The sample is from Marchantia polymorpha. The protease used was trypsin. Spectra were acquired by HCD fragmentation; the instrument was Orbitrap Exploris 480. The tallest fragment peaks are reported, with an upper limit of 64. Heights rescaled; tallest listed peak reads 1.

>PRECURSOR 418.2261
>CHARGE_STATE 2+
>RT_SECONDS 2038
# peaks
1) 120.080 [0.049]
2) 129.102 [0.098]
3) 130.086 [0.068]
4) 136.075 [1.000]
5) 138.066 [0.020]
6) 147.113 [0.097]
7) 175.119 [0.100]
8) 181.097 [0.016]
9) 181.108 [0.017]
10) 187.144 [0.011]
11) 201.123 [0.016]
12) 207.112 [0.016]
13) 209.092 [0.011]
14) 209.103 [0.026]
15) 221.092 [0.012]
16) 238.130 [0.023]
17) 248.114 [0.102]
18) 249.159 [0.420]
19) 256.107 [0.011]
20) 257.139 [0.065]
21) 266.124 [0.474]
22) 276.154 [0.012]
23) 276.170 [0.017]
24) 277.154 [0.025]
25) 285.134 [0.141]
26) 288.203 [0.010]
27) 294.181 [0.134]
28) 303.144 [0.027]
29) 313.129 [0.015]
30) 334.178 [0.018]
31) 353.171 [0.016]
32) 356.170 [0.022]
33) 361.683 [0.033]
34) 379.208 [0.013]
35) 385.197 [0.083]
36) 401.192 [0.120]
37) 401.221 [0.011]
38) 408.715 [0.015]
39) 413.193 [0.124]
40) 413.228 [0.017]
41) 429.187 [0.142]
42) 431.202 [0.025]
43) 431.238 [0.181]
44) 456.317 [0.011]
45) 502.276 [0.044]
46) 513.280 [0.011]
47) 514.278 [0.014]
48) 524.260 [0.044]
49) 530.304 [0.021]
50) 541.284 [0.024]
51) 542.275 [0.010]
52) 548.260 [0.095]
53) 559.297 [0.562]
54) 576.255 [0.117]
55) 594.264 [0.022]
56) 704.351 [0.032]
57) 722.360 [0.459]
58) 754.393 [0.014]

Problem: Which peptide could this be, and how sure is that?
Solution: LYGAHFK
Assignment confidence: 99%

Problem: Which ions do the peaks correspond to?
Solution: immonium F 120.080; y1-H2O 129.102; y1-NH3 130.086; immonium Y 136.075; y1 147.113; internal AH-CO 181.108; internal AH 209.103; internal YG 221.092; a2 249.159; internal HF-CO 257.139; internal GAH 266.124; y2-H2O 276.170; b2 277.154; internal HF 285.134; y2 294.181; b3 334.178; y6-NH3++ 353.171; internal AHF 356.170; y6++ 361.683; internal GAHF 413.193; y3-H2O 413.228; internal YGAH 429.187; y3 431.238; y4 502.276; a5 514.278; b5-H2O 524.260; b5 542.275; y5 559.297; y6 722.360

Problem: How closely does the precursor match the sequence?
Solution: The m/z calculates to 418.2267, so the error is -1.4 ppm.